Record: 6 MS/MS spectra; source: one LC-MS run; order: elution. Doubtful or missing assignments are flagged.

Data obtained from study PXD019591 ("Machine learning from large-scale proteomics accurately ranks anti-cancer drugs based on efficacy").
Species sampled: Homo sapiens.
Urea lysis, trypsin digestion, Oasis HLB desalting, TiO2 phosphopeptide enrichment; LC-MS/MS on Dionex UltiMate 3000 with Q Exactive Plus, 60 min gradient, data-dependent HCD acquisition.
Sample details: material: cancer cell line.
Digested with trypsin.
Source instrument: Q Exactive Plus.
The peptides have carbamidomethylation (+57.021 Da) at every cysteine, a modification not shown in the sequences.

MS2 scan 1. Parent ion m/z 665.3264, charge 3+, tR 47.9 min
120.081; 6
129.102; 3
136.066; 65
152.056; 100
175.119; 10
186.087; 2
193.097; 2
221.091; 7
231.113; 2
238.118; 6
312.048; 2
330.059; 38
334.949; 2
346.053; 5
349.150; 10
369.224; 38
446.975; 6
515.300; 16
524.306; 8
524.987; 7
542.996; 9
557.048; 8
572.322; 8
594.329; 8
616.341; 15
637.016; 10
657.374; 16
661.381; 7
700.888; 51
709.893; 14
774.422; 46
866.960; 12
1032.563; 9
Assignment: YGQFSGLNPGGRPIT[+79.9663]PPR, confident
Peak annotations:
120.081: Imm-F
175.119: y1+
186.087: internal-GQ
193.097: a2+
221.091: b2+
349.150: b3+
369.224: y3+
515.300: y10-H3PO4++
572.322: y11-H3PO4++
657.374: y13-H3PO4++
700.888: y14-H3PO4++
774.422: y15-H3PO4++
866.960: y17-H3PO4++

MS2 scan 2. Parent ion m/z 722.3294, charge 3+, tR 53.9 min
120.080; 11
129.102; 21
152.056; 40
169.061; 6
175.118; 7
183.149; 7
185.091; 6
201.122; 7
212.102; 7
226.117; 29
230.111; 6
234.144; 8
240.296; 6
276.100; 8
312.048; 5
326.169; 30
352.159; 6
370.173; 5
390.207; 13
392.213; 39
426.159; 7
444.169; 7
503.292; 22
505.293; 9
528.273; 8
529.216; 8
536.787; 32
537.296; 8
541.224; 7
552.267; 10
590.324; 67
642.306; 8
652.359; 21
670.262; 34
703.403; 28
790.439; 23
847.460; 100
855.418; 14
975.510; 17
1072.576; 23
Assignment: SDTGT[+79.9663]PEPLDPQGSLSLSQR, possible; or S[+79.9663]DTGTPEPLDPQGSLSLSQR, unlikely; or SDT[+79.9663]GTPEPLDPQGSLSLSQR, unlikely
Peak annotations, assuming the first:
175.118: y1+
201.122: internal-SL
226.117: internal-PQ
326.169: internal-PLD
370.173: internal-PQGS
390.207: y3+
444.169: b5-H3PO4+
503.292: y4+
528.273: y10-NH3++
536.787: y10++
541.224: b6-H3PO4+
552.267: internal-PEPLD
590.324: y5+
670.262: b7-H3PO4+
703.403: y6+
790.439: y7+
847.460: y8+
975.510: y9+
1072.576: y10+

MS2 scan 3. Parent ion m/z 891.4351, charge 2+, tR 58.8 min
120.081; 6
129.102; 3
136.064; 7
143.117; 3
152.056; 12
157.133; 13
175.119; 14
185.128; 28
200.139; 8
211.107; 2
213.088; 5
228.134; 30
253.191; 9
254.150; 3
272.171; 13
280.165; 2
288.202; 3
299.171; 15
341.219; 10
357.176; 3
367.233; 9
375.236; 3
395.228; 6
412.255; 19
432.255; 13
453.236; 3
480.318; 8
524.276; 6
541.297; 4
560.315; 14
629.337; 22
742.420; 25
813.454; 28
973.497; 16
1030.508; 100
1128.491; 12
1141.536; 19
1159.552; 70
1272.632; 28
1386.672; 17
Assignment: IALNLEGCALS[+79.9663]QGSLR, confident
Peak annotations:
157.133: a2+
175.119: y1+
185.128: b2+
200.139: internal-LN-CO
228.134: internal-LN
288.202: y2+
299.171: internal-ALN
341.219: internal-LNL
357.176: internal-NLE
375.236: y3+
395.228: b4-NH3+
412.255: b4+
432.255: y4+
560.315: y5+
629.337: y6-H3PO4+
742.420: y7-H3PO4+
813.454: y8-H3PO4+
1030.508: y10-H3PO4+
1128.491: y10+
1159.552: y11-H3PO4+
1272.632: y12-H3PO4+
1386.672: y13-H3PO4+

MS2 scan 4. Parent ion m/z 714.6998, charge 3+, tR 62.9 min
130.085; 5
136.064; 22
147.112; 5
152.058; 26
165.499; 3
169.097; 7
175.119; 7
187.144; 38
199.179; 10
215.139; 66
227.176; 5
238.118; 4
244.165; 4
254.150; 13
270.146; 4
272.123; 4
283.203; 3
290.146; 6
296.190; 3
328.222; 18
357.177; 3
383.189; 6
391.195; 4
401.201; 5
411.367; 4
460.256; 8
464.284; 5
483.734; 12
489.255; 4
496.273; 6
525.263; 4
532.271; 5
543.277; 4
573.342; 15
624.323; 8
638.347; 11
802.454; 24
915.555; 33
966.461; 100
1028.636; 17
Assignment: TLLISSLS[+79.9663]PALPAEHLEDR, likely; or TLLIS[+79.9663]SLSPALPAEHLEDR, unlikely; or TLLISS[+79.9663]LSPALPAEHLEDR, unlikely
Peak annotations, assuming the first:
169.097: internal-PA
175.119: y1+
187.144: a2+
199.179: internal-LL-CO
215.139: b2+
227.176: internal-LL
290.146: y2+
328.222: b3+
483.734: y8++
532.271: y4+
624.323: y11++
966.461: y8+

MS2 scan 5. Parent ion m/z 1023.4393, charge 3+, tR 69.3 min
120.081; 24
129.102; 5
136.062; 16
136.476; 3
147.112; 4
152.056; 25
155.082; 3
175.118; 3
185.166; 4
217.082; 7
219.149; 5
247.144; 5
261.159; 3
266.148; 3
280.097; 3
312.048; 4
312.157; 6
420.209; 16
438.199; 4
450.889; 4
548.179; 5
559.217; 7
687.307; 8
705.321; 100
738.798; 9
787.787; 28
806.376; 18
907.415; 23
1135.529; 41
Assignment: ESLS[+79.9663]GDTGSLSCDNALFVIDTTPGMSADK, unlikely; or ESLSGDTGS[+79.9663]LSCDNALFVIDTTPGMSADK, unlikely; or ESLSGDTGSLS[+79.9663]CDNALFVIDTTPGMSADK, unlikely; or ESLSGDT[+79.9663]GSLSCDNALFVIDTTPGMSADK, unlikely
Peak annotations, assuming the first:
120.081: Imm-F
129.102: y1-H2O+
147.112: y1+
155.082: internal-PG
217.082: b2+
219.149: internal-FV-CO
247.144: internal-FV
261.159: internal-LF
312.157: b3-H2O+
420.209: y4+
559.217: internal-PGMSAD
687.307: y7-H2O+
705.321: y7+
806.376: y8+
907.415: y9+
1135.529: y11+

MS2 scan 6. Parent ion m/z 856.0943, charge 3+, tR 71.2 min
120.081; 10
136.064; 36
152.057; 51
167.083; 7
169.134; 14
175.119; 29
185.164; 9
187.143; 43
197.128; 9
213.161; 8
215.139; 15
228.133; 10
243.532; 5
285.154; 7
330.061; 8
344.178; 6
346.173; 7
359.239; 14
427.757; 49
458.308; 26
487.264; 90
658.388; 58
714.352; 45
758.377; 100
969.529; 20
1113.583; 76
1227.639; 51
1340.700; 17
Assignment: TLS[+79.9663]SSDTELLVLNGSDPVAEVAIR, unlikely; or TLSSS[+79.9663]DTELLVLNGSDPVAEVAIR, unlikely; or TLSS[+79.9663]SDTELLVLNGSDPVAEVAIR, unlikely; or TLSSSDT[+79.9663]ELLVLNGSDPVAEVAIR, unlikely
Peak annotations, assuming the first:
175.119: y1+
185.164: internal-LV-CO
187.143: a2+
197.128: b2-H2O+
213.161: internal-LV
215.139: b2+
228.133: internal-LN
285.154: internal-LNG
344.178: internal-TEL
359.239: y3+
427.757: y8++
458.308: y4+
658.388: y6+
969.529: y9+
1113.583: y11+
1227.639: y12+
1340.700: y13+